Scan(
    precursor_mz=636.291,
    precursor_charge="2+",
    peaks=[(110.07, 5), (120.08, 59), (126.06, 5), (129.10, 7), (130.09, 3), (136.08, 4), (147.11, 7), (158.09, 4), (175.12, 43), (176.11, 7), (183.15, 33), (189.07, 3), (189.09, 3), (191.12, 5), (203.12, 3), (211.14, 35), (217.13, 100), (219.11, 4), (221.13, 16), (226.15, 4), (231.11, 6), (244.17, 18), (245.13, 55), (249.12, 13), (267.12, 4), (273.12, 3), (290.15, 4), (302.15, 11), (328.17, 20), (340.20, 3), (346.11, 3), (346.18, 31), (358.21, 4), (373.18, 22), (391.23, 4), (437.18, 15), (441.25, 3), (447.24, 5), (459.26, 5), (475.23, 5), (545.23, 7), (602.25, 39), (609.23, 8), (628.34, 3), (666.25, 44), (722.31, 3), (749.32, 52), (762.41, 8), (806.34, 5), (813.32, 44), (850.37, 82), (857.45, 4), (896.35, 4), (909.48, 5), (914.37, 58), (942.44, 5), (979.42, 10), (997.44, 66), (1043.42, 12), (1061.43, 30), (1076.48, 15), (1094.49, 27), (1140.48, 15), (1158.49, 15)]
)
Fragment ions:
- 175.12: y1
- 290.15: y2
- 437.18: y3
- 609.23: y5
- 666.25: y6
- 813.32: y7
- 914.37: y8
- 1061.43: y9
- 1158.49: y10
- 211.14: b2
- 358.21: b3
- 459.26: b4
- 158.09: y1-NH3
- 273.12: y2-NH3
- 373.18: y3-CH4SO
- 545.23: y5-CH4SO
- 602.25: y6-CH4SO
- 749.32: y7-CH4SO
- 850.37: y8-CH4SO
- 896.35: y8-H2O
- 997.44: y9-CH4SO
- 1043.42: y9-H2O
- 1094.49: y10-CH4SO
- 1140.48: y10-H2O
- 340.20: b3-H2O
- 441.25: b4-H2O
- 183.15: a2
- 328.17: PFT-H2O internal
- 346.18: PFT internal
- 120.08: imm(F)
Top hit: IPFTFGGDM[+15.9949]DR
Estimated probability: 0.99
Formula: C56H82N14O18S
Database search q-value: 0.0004
Protein's organism: Spodoptera frugiperda
Order taken from the database: G7-D8

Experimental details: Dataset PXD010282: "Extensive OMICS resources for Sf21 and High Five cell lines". The study's record names Spodoptera frugiperda and Trichoplusia ni. Sample details: strain: Sf21; material: cells; extract: tryptic peptides, high pH reversed-phase prefractionated; method: MaxQuant Andromeda peak list, HCD FTMS. Peptides were generated by digestion with trypsin. Charge deconvolution was applied to those fragments whose charge was readable.